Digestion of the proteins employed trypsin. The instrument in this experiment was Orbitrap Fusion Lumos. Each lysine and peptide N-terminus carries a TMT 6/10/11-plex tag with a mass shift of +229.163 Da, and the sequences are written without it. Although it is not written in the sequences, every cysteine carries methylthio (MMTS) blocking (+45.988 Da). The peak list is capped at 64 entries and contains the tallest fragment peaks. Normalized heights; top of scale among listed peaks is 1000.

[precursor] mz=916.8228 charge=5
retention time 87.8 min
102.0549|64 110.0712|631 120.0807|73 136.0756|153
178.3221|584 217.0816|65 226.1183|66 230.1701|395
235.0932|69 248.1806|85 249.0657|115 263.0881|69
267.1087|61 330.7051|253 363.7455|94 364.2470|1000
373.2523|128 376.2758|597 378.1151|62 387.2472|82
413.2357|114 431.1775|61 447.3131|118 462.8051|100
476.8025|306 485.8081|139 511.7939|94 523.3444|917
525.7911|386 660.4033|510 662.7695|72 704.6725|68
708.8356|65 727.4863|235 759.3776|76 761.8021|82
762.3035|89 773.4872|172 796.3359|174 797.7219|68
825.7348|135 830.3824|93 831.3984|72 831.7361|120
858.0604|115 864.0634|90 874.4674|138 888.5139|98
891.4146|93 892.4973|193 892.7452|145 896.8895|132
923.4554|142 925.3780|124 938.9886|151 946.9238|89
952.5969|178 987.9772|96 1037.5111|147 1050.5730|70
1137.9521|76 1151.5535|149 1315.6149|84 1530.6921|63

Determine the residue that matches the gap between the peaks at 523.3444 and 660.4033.
The residue mass of histidine (H) is 137.0589, which matches the gap of 137.0589.

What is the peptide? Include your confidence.
AKS[Phospho]PQPPVEEEDEHFDDTVVCLDTYNCDLHFK
Estimated confidence: very high, 99%

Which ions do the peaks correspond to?
102.05: Imm-E, 110.07: Imm-H, 120.08: Imm-F, 136.08: Imm-Y, 217.08: DT internal, 226.12: PQ internal, 230.17: tag ion, 235.09: CL-CO internal, 263.09: CL internal, 267.11: EH internal, 330.71: y3(2+), 364.25: b3-H3PO4(2+), 376.28: y1, 378.12: CLD internal, 387.25: y4(2+), 413.24: b3(2+), 431.18: DDTV internal, 476.80: b5-H3PO4(2+), 523.34: y2, 525.79: b5(2+), 660.40: y3, 704.67: b14(3+), 727.49: b3-H3PO4, 773.49: y4, 830.38: b17(3+), 864.06: b18(3+), 874.47: b12-H3PO4(2+), 888.51: y5, 896.89: y12(2+), 923.46: b12(2+), 938.99: b13-H3PO4(2+), 952.60: b5-H3PO4, 987.98: b13(2+), 1037.51: y6, 1050.57: b5, 1151.55: y7, 1530.69: y10

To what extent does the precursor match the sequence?
Calc. m/z 916.8213, error +1.6 ppm.